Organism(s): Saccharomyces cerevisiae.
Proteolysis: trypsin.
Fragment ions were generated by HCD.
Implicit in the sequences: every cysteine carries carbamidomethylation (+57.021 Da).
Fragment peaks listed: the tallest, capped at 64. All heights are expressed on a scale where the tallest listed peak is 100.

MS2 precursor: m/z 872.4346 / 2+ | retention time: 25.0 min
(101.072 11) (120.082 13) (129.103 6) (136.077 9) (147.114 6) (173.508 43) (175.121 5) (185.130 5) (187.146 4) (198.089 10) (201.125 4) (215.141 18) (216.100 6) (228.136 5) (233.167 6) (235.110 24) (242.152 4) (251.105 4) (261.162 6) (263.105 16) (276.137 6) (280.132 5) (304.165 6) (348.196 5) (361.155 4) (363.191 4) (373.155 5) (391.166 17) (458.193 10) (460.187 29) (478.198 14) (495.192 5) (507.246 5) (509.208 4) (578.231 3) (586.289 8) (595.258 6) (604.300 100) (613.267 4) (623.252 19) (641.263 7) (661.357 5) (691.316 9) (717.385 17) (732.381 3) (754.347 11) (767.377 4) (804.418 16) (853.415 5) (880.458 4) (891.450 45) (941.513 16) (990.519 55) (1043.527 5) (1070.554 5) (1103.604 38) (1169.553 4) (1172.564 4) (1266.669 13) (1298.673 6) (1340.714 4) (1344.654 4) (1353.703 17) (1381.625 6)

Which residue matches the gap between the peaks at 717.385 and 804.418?
The separation is 87.033, consistent with serine (S) at residue mass 87.032.

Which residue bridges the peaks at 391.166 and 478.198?
Here the gap is 87.032, a match for serine (S) with its residue mass of 87.032.

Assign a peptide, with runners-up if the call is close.
DFQSYIVSSLPGSTDK
P(correct): 0.99

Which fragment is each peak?
* 147.114 = y1
* 363.191 = y3
* 507.246 = y5
* 604.300 = y6
* 717.385 = y7
* 804.418 = y8
* 891.450 = y9
* 990.519 = y10
* 1103.604 = y11
* 1266.669 = y12
* 1353.703 = y13
* 263.105 = b2
* 391.166 = b3
* 478.198 = b4
* 641.263 = b5
* 754.347 = b6
* 853.415 = b7
* 129.103 = y1-H2O
* 586.289 = y6-H2O
* 732.381 = y14-H2O²⁺
* 373.155 = b3-H2O
* 460.187 = b4-H2O
* 623.252 = b5-H2O
* 235.110 = a2
* 613.267 = a5
* 198.089 = int QS-H2O
* 201.125 = int SL
* 216.100 = int QS
* 251.105 = int SY
* 276.137 = int FQ
* 458.193 = int PGSTD
* 101.072 = Imm-Q
* 120.082 = Imm-F
* 136.077 = Imm-Y

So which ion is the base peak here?
The m/z 604.300 peak is y6, meaning the last 6 residues (PGSTDK), charge 1+.

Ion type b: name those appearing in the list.
b2, b3, b4, b5, b6 and b7.